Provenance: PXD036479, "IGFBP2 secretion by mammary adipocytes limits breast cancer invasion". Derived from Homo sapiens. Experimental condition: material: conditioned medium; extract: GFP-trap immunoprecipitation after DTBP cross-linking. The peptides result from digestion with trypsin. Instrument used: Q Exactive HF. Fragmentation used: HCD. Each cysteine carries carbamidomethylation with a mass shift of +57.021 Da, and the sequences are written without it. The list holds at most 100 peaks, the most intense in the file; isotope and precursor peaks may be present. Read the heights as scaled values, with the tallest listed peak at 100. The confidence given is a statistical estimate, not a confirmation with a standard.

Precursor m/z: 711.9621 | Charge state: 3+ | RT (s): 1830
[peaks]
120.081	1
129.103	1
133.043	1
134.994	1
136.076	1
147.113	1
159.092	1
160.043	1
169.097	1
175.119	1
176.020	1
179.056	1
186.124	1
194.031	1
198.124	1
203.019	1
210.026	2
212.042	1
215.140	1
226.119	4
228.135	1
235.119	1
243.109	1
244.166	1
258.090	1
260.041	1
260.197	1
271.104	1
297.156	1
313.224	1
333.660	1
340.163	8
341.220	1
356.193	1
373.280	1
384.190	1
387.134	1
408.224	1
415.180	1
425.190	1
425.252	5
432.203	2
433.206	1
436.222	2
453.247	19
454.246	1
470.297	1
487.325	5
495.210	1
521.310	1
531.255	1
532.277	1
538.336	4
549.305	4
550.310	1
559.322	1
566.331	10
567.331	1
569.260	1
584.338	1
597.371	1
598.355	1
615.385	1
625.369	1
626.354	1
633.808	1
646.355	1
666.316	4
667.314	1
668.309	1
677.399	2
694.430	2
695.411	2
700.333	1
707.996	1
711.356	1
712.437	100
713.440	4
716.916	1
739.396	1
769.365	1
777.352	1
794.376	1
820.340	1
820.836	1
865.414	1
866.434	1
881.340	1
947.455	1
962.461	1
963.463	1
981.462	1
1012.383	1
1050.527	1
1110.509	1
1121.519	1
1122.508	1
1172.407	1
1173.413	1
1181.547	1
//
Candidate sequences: {"[Carbamyl]-AWGHPCEMCPAQPHPCR": 0.30}
Neutral mass: 2132.864 Da
Assignments: 133.043 [imm. C(cam)], 159.092 [imm. W], 175.119 [y1], 333.660 [y5^2], 415.180 [y3-NH3], 432.203 [y3], 433.206 [y3 isotope], 495.210 [b4], 569.260 [y4], 666.316 [y5], 667.314 [y5 isotope], 777.352 [y6-NH3], 794.376 [y6], 820.340 [y13^2], 820.836 [y13^2 isotope], 865.414 [y7], 881.340 [b7], 962.461 [y8], 963.463 [y8 isotope], 1012.383 [b8], 1122.508 [y9], 1172.407 [b9], 1173.413 [b9 isotope]